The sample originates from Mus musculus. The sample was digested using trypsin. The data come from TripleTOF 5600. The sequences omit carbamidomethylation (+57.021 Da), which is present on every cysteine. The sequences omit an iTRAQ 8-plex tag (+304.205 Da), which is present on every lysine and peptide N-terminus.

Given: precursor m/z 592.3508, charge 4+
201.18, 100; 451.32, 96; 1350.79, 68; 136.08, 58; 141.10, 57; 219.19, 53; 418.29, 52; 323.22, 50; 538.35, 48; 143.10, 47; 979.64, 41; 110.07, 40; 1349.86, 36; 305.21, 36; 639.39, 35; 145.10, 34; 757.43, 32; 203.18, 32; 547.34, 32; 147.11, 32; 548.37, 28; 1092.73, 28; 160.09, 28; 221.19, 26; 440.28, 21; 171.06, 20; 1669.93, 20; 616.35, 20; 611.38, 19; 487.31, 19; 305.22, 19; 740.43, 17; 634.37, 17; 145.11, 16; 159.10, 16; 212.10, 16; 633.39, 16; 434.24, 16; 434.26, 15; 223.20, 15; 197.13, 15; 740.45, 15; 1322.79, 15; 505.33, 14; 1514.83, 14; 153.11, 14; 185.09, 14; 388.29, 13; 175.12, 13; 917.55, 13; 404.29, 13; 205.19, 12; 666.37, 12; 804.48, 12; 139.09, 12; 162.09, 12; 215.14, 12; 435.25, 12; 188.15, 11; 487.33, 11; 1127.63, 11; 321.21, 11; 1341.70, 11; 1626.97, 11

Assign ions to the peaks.
451.32	y1+
538.35	y2+
639.39	y3+
740.45	y4+
418.29	b1+
547.34	b2+
979.64	b3+
1092.73	b4+
611.38	b5++
1350.79	b6+
757.43	b7++
1626.97	b8+
1127.63	y7-H2O+
136.08	imm Y
305.21	tag ion

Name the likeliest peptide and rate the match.
IEKLEEYITTSK, high, 99%

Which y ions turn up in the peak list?
y1, y2, y3 and y4.